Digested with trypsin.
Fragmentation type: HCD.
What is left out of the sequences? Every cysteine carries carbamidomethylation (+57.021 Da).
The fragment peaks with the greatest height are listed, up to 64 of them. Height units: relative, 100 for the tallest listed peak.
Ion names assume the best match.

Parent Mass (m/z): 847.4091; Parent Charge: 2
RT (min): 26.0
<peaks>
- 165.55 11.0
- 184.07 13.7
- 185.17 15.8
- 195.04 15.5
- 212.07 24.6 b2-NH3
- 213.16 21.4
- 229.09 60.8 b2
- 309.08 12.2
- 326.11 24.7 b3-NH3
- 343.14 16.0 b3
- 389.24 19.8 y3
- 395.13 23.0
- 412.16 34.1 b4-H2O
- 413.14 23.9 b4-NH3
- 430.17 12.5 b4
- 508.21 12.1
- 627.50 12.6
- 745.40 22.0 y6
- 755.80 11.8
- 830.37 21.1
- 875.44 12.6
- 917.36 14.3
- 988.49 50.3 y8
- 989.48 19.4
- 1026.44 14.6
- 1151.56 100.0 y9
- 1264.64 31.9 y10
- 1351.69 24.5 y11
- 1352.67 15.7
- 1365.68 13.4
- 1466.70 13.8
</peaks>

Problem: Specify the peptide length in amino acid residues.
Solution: 14 residues in total.

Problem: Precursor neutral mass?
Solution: From (m/z − 1.00728) × 2 we get 1692.804 Da.

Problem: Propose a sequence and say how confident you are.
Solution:
* NNNSIYNEENLIEK 0.99

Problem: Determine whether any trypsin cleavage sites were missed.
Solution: None present.

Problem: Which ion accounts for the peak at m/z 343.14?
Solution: At m/z 343.14 the ion is b3, which denotes the first 3 residues (NNN), charge 1+.